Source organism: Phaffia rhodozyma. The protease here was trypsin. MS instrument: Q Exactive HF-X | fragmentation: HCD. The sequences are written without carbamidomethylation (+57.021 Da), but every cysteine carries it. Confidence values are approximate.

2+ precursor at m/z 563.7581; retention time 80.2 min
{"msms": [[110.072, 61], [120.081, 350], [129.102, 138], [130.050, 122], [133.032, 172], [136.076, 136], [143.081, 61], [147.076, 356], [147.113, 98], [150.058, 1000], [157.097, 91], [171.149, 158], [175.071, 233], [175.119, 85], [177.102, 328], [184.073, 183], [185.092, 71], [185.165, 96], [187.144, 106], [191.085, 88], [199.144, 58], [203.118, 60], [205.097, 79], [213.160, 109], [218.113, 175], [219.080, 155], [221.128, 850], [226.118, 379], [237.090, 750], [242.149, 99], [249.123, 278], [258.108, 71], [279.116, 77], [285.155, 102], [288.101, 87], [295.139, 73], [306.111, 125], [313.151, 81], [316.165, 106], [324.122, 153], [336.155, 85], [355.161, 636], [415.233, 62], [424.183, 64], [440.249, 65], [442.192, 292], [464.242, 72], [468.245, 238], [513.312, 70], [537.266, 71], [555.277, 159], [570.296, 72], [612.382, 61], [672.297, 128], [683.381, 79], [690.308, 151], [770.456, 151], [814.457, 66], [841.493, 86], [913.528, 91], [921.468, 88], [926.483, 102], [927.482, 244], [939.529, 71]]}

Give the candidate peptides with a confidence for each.
1. TFSPQEISSM (99%)

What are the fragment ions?
ion	m/z
y_1	150.058
a_2	221.128
y_2	237.090
int(PQE)	355.161
imm(F)	120.081
int(SPQE)	442.192
b_2	249.123
int(PQEI)	468.245
int(PQEIS)	555.277
y_2-H2O	219.080
y_3	324.122
b_6	690.308
b_6-H2O	672.297
y_3-H2O	306.111
b_3	336.155
int(SPQ)	313.151
int(SPQ-H2O)	295.139